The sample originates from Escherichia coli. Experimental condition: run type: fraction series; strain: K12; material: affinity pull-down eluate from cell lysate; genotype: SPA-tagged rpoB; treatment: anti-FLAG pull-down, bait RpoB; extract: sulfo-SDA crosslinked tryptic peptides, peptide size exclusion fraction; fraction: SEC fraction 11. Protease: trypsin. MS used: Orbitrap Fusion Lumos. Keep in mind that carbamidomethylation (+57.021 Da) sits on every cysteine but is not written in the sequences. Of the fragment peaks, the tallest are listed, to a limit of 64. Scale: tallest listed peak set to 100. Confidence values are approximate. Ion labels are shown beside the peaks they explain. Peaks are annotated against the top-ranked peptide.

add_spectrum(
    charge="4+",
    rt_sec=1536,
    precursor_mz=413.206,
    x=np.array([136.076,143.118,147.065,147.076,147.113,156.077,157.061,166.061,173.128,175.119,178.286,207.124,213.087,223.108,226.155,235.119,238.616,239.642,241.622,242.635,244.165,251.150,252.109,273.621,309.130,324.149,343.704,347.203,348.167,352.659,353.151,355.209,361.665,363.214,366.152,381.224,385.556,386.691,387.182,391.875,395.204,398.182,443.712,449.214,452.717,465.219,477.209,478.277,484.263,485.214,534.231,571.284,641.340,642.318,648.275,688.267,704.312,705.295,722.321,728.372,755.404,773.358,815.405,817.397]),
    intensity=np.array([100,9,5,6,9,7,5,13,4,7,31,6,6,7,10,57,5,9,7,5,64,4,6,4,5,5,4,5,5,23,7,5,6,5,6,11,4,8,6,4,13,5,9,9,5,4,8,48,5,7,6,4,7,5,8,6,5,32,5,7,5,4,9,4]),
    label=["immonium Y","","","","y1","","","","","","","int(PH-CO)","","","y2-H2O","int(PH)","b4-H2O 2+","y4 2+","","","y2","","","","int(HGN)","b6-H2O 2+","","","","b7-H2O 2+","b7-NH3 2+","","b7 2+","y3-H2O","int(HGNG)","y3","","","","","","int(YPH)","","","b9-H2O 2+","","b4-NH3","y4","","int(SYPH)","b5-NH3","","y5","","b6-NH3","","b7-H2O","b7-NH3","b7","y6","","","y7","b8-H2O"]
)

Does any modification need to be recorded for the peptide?
No, nothing to report.

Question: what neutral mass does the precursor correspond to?
1648.795 Da, calculated as (m/z − 1.00728) × 4.

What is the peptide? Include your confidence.
QEVHGNGLSSYPHPK
Confidence: 0.99

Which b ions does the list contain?
b7.

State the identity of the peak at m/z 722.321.
m/z 722.321 is b7: the first 7 residues (QEVHGNG), charge 1+.